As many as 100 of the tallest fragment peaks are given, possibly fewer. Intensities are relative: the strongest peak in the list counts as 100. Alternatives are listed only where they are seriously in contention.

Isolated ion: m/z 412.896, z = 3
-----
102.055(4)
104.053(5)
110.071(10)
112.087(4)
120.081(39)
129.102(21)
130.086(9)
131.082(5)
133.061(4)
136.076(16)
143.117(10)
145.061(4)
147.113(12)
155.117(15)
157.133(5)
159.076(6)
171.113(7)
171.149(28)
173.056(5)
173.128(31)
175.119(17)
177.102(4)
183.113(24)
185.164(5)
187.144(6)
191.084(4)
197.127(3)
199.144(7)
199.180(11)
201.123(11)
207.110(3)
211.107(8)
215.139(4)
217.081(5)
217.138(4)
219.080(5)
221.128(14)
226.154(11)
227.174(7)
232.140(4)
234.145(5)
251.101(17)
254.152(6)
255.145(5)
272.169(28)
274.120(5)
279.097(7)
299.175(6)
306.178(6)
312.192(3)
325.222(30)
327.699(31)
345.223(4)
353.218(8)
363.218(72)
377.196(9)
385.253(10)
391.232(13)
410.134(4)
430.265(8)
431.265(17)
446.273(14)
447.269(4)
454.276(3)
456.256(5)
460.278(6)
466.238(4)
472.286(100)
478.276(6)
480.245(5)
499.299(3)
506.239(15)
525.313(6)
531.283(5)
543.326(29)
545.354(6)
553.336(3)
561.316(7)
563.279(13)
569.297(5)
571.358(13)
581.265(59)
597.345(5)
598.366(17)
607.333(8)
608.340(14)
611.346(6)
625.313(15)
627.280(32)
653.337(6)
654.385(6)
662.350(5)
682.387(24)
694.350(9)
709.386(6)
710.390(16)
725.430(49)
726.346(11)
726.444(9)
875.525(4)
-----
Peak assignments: 175.119 y1 +R, 232.140 y2 +G, 345.223 y3 +I, 446.273 y4 +T, 543.326 y5 +P, 272.169 y5^2, 466.238 b4, 581.265 b5 +D, 694.350 b6 +I, 525.313 y5-H2O, 112.087 imm. R-NH3
Suggested sequence: RPPDDIPTIGR
Certainty: 0.90
Modified residues: none; Chemical formula: C53H89N17O17; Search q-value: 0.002; Protein: Glyoxylase (RL1306, Q1MJQ7); Species: Rhizobium johnstonii

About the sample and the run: The protease here was trypsin. Data were collected with HCD fragmentation on Orbitrap Exploris 480.